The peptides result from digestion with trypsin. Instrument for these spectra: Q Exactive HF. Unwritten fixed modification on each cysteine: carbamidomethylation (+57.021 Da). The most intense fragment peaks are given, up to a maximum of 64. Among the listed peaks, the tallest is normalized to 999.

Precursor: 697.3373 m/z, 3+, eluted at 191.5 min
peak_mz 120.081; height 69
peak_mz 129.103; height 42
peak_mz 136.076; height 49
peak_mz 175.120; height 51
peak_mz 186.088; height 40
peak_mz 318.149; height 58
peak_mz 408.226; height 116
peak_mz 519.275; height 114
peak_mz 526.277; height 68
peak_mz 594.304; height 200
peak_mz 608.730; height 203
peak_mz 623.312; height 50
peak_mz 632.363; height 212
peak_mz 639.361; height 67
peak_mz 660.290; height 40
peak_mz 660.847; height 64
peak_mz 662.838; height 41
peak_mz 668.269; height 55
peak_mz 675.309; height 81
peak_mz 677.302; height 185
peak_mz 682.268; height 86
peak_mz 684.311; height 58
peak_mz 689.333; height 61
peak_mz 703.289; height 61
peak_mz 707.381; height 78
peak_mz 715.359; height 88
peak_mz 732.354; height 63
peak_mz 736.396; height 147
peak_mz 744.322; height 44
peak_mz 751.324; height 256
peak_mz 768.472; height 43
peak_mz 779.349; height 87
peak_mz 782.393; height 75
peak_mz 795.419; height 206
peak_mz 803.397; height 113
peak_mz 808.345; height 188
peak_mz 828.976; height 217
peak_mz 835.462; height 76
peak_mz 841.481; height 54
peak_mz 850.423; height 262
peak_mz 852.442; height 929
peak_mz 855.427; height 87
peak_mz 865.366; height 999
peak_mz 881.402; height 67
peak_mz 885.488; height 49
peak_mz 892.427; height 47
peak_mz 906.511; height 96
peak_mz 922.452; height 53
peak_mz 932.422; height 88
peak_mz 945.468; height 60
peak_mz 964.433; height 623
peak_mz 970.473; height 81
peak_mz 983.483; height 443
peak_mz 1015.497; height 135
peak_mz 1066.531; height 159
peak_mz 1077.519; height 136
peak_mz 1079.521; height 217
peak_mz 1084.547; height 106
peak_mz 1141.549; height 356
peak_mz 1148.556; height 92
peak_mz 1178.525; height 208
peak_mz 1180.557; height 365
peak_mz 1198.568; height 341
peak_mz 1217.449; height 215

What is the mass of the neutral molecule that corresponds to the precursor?
The m/z less the proton mass (1.00728), all multiplied by 3, is 2088.990 Da.

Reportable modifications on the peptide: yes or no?
Yes. Modification(s): oxidation on M3 and oxidation on M8.

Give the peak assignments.
175.120 -> y1 +R | 519.275 -> y4 +CAL | 632.363 -> y5 +L | 795.419 -> y6 +Y | 852.442 -> y7 +G | 983.483 -> y8 +M | 1084.547 -> y9 +T | 1141.549 -> y10 +G | 1198.568 -> y11 +G | 318.149 -> b3 +VAM(ox) | 779.349 -> b8 | 892.427 -> b9 +I | 1066.531 -> y9-H2O | 1180.557 -> y11-H2O | 136.076 -> imm Y

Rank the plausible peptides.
{"VAM(ox)IGSGM(ox)IGGTMGYLCALR": "confident"}

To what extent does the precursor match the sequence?
Expected m/z 697.3349; deviation +3.4 ppm.

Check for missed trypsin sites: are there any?
Count: 0.

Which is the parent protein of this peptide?
L-lactate dehydrogenase (BN1205_023290, A0A0F7UY31, Toxoplasma gondii), residues 12 to 31.